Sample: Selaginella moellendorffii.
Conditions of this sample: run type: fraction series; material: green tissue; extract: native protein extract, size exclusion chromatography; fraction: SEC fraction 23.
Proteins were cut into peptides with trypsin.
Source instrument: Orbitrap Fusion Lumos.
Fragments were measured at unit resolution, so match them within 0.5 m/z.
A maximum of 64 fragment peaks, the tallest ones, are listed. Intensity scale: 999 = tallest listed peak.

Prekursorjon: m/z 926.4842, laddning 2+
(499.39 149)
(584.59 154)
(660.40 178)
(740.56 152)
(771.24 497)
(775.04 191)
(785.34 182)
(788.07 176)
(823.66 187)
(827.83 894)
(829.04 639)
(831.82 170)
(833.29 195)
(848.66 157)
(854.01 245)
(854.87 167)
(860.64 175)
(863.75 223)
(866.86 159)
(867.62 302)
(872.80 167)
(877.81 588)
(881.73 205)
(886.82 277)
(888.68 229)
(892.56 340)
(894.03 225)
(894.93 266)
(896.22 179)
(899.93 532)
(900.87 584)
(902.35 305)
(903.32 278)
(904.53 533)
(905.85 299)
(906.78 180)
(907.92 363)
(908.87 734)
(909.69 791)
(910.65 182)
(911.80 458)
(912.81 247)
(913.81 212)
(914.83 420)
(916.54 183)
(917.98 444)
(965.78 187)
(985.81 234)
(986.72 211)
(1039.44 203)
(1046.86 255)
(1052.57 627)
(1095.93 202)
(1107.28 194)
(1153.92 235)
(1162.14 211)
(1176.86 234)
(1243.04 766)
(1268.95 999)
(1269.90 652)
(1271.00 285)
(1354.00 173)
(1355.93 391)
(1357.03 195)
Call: VVIGGASPGEGGDGSIGPAVR (confidence 0.90)
Formula: C78H130N24O28
Calculated monoisotopic mass: 1850.9486 Da
Backbone bonds with an ion: 6 of 20
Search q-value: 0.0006
Precursor neutral mass: 1850.954 Da
Residues the ladder does not order: G4-A6, P8-E10, G11-I16, G17-R21
Fragment annotation: y5 499.39 | b7 584.59 | y18++ 771.24 | y19++ 827.83 | b10 867.62 | y11 985.81 | y14 1268.95 | y14 isotope 1269.90 | b16 1354.00 | y15 1355.93 | y15 isotope 1357.03